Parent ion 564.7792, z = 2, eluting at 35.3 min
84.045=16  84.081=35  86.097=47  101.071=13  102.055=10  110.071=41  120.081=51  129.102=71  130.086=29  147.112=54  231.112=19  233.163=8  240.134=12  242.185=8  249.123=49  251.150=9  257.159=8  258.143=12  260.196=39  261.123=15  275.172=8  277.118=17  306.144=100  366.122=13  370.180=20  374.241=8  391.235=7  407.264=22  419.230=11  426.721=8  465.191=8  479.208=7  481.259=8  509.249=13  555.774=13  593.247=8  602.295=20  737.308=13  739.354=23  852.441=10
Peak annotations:
mz,ion
147.112,y1
275.172,y2
374.241,y3
602.295,y4
739.354,y5
370.180,y5++
852.441,y6
426.721,y6++
277.118,b2
129.102,y1-H2O
130.086,y1-NH3
257.159,y2-H2O
258.143,y2-NH3
509.249,b4-H2O
737.308,b5-H2O
102.055,a1
249.123,a2
555.774,precursor-H2O++
251.150,int(LH)
366.122,int(HC[+125.0477])
465.191,int(HC[+125.0477]V)
479.208,int(LHC[+125.0477])
593.247,int(HC[+125.0477]VQ)
84.045,immonium E-H2O
84.081,immonium K-NH3
86.097,immonium L/I
101.071,immonium Q
110.071,immonium H
120.081,immonium F
Peptide matches: {"EFLHC[+125.0477]VQK": 0.99}
Mods: N-ethylmaleimide on C5
Theoretical neutral mass: 1127.5434 Da
Matched intensity: 72%
Backbone bonds with an ion: 6 of 7

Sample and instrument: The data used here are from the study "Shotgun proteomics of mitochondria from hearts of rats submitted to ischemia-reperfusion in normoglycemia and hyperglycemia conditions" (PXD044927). organism=Rattus norvegicus. Recorded for this sample: material: cardiac mitochondria; treatment: ex vivo ischemia-reperfusion; medium: hyperglycemic Krebs-Henseleit buffer. Proteolysis: trypsin. Data were collected on Q Exactive HF.